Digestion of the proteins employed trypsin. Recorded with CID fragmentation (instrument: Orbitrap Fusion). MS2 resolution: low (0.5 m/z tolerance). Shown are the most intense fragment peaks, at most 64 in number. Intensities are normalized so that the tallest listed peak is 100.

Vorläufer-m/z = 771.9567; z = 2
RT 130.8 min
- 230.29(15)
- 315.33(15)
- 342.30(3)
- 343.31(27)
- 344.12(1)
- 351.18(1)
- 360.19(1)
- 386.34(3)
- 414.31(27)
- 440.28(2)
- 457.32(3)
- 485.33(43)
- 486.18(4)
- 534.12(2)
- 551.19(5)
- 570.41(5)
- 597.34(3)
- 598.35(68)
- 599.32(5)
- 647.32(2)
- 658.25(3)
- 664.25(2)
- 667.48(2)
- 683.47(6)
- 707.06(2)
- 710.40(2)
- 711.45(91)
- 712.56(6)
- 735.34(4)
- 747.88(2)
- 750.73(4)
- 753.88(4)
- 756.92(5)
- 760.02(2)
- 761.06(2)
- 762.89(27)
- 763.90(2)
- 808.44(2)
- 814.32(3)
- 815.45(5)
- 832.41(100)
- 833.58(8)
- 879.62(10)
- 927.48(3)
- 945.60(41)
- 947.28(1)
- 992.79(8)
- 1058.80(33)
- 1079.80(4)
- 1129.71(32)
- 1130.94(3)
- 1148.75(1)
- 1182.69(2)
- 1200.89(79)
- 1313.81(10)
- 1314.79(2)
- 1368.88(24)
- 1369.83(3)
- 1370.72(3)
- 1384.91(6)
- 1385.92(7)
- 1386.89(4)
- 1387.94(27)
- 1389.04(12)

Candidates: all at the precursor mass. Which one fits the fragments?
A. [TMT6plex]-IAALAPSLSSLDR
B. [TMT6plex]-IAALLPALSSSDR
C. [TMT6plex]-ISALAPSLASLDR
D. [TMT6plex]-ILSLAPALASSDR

Candidate B. In terms of matched b and y ions, the counts are 9 for A, 18 for B, 4 for C and 5 for D.

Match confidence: 99%
Fragment assignments: 551.19 y5, 664.25 y6, 735.34 y7, 832.41 y8, 945.60 y9, 1058.80 y10, 1129.71 y11, 1200.89 y12, 343.31 b1, 414.31 b2, 485.33 b3, 598.35 b4, 711.45 b5, 879.62 b7, 992.79 b8, 1079.80 b9, 1368.88 b12, 814.32 y8-H2O, 815.45 y8-NH3, 927.48 y9-H2O, 1182.69 y12-H2O, 1148.75 b10-H2O, 315.33 a1, 386.34 a2, 457.32 a3, 570.41 a4, 683.47 a5, 762.89 prec-H2O++, 486.18 b3 M+1, 599.32 b4 M+1, 712.56 b5 M+1, 833.58 y8 M+1, 1369.83 b12 M+1